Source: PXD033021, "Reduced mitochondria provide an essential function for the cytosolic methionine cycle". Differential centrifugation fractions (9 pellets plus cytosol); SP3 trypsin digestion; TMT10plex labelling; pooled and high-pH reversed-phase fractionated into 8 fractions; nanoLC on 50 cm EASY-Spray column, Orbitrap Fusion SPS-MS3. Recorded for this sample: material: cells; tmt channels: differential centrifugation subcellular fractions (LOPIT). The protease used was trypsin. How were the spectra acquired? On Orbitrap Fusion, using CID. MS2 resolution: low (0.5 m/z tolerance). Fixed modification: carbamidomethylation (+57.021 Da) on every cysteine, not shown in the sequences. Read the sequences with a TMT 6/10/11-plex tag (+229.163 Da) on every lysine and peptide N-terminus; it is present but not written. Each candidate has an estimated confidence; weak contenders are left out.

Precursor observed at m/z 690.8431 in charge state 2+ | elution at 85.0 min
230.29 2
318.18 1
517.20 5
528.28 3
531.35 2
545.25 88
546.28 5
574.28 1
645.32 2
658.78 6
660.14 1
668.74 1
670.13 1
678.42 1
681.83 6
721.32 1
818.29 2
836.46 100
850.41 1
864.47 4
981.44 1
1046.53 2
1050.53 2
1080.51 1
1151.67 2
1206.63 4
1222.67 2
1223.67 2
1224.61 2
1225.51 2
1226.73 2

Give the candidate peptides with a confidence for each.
{"TGEGFDPLCR": 0.99}

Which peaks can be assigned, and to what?
517.20 -> b3, 528.28 -> y4-17, 545.25 -> y4, 681.83 -> p-18^2+, 836.46 -> b6, 864.47 -> y7, 1206.63 -> b9